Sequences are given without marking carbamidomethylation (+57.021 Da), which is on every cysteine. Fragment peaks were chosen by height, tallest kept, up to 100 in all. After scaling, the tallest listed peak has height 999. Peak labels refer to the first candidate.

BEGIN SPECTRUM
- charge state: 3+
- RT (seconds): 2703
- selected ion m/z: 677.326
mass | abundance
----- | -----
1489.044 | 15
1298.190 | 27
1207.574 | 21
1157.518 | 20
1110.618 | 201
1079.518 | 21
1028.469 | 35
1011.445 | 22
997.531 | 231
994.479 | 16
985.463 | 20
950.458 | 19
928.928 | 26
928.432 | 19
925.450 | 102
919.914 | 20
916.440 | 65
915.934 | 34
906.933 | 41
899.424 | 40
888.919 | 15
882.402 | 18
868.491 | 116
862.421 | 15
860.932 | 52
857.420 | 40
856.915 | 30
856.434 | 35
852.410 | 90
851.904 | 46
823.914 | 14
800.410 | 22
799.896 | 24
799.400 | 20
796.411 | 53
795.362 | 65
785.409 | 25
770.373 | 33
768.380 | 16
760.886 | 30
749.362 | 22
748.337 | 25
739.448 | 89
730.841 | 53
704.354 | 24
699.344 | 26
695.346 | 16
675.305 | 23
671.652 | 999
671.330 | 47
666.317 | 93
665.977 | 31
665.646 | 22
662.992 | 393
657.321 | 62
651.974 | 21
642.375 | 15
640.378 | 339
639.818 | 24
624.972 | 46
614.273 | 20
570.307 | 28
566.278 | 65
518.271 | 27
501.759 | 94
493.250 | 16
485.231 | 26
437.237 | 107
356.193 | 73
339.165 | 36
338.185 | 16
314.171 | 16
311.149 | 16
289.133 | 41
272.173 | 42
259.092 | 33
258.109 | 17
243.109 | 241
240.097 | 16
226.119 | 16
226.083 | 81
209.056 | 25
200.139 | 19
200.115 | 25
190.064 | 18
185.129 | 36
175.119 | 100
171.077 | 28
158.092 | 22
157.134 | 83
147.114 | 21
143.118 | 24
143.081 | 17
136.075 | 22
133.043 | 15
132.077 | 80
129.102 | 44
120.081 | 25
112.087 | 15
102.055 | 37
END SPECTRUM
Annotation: y1 175.119, y5 518.271, y8^2 437.237, y9^2 501.759, y10^2 566.278, y12^2 666.317, y13^2 730.841, y14^2 795.362, y15^2 851.904, y16^2 915.934, b1 200.115, b4 570.307, b5 699.344, b7 899.424, b8 1028.469, b9 1157.518, b16^2 928.432, y1-NH3 158.092, y7-NH3 785.409, y8-NH3 856.434, y9-NH3^2 493.250, y12-H2O^2 657.321, y16-H2O^2 906.933, b2-NH3 311.149, b7-NH3 882.402, b8-NH3 1011.445, b12-NH3^2 748.337, b16-NH3^2 919.914, precursor-H2O^3 671.330, precursor-NH3^3 671.652, immonium E 102.055, immonium R-NH3 112.087, y15^2 isotope 852.410, y16^2 isotope 916.440, b16^2 isotope 928.928
Candidates, best first: {"(carb)-RQLEEAEEEAQRANASR": "85%"}
Modified residues: carbamylation on the N-terminus
Calculated mass: 2028.9573 Da
Intensity explained: 42%
Bonds covered: 10 of 16
From protein: Myosin-9 (Myh9, Q8VDD5)
Residues: 1877-1893
Precursor neutral mass: 2028.956 Da
Residues the ladder does not order: A6-E7, A10-R12, A13-S16

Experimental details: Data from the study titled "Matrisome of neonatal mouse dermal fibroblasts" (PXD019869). Sample organism: Mus musculus. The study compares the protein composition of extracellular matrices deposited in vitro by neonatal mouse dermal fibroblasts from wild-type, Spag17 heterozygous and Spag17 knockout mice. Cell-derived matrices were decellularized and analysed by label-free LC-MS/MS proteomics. Sample conditions: material: extracellular matrix deposited by neonatal dermal fibroblasts; genotype: wild type; extract: decellularized matrix, urea solubilized, deglycosylated, Lys-C/trypsin digest. Enzyme used for proteolysis: trypsin. MS/MS acquired on LTQ Orbitrap Velos.